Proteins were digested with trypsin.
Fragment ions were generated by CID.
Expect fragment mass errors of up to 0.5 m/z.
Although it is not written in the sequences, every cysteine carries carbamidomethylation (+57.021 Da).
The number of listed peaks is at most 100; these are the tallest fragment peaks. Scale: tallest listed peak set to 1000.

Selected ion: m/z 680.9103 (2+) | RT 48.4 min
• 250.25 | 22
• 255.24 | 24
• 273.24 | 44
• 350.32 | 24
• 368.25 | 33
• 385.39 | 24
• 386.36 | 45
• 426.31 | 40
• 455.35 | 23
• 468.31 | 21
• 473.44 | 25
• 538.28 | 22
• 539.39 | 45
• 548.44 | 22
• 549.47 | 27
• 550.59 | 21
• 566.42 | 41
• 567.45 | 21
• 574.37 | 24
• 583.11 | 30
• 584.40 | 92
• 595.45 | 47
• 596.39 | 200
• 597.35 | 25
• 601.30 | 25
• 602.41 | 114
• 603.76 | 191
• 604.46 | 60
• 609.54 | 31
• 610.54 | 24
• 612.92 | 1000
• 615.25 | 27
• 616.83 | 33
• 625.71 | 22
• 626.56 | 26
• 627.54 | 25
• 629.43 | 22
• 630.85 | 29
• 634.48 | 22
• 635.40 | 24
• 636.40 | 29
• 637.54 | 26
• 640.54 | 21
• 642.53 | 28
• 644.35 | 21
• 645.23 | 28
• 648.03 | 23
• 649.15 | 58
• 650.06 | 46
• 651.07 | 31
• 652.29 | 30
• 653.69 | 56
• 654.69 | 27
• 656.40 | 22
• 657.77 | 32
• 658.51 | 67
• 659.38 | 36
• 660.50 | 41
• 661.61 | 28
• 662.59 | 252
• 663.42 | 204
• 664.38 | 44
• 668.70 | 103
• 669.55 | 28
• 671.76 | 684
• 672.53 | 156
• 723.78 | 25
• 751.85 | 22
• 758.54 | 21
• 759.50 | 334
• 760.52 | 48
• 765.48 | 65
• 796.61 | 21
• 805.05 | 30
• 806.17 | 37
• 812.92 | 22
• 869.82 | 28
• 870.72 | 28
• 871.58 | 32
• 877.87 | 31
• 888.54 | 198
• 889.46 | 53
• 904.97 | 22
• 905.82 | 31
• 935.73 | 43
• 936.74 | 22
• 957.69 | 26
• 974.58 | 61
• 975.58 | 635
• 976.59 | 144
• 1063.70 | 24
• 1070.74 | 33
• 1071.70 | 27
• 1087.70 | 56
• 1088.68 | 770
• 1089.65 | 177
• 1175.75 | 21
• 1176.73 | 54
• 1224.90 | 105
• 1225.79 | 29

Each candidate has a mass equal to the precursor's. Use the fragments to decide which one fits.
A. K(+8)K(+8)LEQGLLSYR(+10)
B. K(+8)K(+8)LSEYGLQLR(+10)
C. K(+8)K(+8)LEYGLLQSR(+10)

B. Count of matched b and y ions: 10 for A, 18 for B and 10 for C.

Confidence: 99%
Assigned peaks:
y10(2+)	612.92
y9	1088.68
p-H2O(2+)	671.76
y8	975.58
y6	759.50
y5	596.39
y7	888.54
y9 M+1	1089.65
y8 M+1	976.59
b5	602.41
y10	1224.90
b5-H2O	584.40
b6	765.48
b10	1176.73
y7 M+1	889.46
y6 M+1	760.52
b3	386.36
y4	539.39
b2	273.24
y3	426.31
y9-H2O	1070.74
y10 M+1	1225.79
b4	473.44
y5 M+1	597.35
b2-H2O	255.24
b9	1063.70
b4-H2O	455.35